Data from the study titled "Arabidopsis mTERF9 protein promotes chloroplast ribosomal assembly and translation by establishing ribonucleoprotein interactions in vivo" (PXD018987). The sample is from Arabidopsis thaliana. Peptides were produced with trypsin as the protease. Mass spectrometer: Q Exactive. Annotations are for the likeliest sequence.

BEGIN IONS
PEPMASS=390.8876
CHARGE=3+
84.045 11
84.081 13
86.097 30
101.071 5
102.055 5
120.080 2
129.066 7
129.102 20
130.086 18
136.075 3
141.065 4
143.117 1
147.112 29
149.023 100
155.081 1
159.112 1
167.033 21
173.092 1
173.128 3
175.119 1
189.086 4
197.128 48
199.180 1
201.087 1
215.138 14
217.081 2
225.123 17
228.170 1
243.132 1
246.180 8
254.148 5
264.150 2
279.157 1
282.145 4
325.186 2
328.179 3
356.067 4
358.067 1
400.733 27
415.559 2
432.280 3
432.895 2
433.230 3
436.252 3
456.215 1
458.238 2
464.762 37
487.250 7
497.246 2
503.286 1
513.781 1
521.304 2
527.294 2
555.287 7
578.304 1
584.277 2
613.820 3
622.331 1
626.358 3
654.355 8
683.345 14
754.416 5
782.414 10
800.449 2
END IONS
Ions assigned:
imm(E-H2O) 84.045
imm(K-NH3) 84.081
imm(L/I) 86.097
a1+ 102.055
y1-H2O+ 129.102
y1-NH3+ 130.086
y1+ 147.112
y3++ 173.128
a2+ 215.138
b2-H2O+ 225.123
y2-H2O+ 228.170
b2+ 243.132
y2+ 246.180
b3-H2O+ 282.145
y7++ 400.733
y4+ 432.280
y8++ 436.252
internal PRDS 456.215
y9++ 464.762
y10++ 521.304
internal PRDSV 555.287
internal PRDSVV 654.355
ID: ELGAPRDSVVK
Assignment confidence: very high
Modified residues: none; Molecular formula: C50H87N15O17; Theoretical neutral mass: 1169.6404 Da; Explained intensity: 48%; Neutral mass: 1169.641 Da; Order not shown by the fragments: P5-D7